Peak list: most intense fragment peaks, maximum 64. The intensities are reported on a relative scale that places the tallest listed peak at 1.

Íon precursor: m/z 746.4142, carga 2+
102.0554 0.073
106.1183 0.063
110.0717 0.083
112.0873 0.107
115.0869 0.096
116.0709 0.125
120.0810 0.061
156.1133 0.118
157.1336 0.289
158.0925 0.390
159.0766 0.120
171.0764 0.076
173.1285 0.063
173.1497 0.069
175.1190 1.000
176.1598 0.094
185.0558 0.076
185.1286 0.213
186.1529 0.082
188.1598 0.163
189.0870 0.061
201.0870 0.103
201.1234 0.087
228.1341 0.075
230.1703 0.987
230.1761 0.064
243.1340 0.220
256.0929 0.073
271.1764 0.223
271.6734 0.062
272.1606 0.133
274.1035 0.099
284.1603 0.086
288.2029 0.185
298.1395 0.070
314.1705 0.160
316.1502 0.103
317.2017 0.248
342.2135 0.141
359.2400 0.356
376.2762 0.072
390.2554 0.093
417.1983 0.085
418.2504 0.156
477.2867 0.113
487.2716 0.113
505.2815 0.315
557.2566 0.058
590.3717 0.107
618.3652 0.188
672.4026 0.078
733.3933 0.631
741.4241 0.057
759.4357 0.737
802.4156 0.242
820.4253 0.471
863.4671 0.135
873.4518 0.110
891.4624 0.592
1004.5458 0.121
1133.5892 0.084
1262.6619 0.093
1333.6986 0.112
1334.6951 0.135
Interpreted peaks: 175.1190 -> y1 +R, 288.2029 -> y2 +L, 359.2400 -> y3 +A, 672.4026 -> y6 +ALE, 759.4357 -> y7 +S, 317.2017 -> b1 +(+229.16)-S, 418.2504 -> b2 +T, 505.2815 -> b3 +S, 618.3652 -> b4 +L, 733.3933 -> b5 +D, 820.4253 -> b6 +S, 891.4624 -> b7 +A, 1004.5458 -> b8 +L, 1133.5892 -> b9 +E, 158.0925 -> y1-17, 271.1764 -> y2-17, 342.2135 -> y3-17, 741.4241 -> y7-18, 487.2716 -> b3-18, 802.4156 -> b6-18, 873.4518 -> b7-18, 390.2554 -> a2, 477.2867 -> a3, 590.3717 -> a4, 863.4671 -> a7, 157.1336 -> int. AL-28, 159.0766 -> int. SA, 171.0764 -> int. TS-18, 173.1285 -> int. SL-28, 185.1286 -> int. AL, 189.0870 -> int. TS, 201.0870 -> int. EA, 201.1234 -> int. SL, 243.1340 -> int. LE, 256.0929 -> int. DSA-18, 272.1606 -> int. SAL, 274.1035 -> int. DSA, 298.1395 -> int. SLD-18, 314.1705 -> int. ALE, 316.1502 -> int. SLD, 417.1983 -> int. TSLD, 102.0554 -> E immonium, 112.0873 -> R-17 immonium, 230.1703 -> tag ion
Leading candidate: (+229.16)-STSLDSALEALR
Assignment confidence: 0.99
Modifications: a TMT 6/10/11-plex tag on the N-terminus; Cleavages seen: 11 of 11; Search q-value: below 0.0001; From protein: DNA polymerase delta subunit 2 (PolD2, Q9W088); Location: 329-340

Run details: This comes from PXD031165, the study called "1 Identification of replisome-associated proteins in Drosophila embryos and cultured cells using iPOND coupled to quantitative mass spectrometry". Source species: Drosophila melanogaster. The sample: material: whole embryos; time: 3-5 h after egg laying (post-MZT); extract: iPOND streptavidin pull-down of EdU-labelled nascent chromatin; multiplexed conditions: EdU pulse and thymidine chase replicates. Proteolysis was carried out with trypsin. The peptide ions were fragmented by HCD.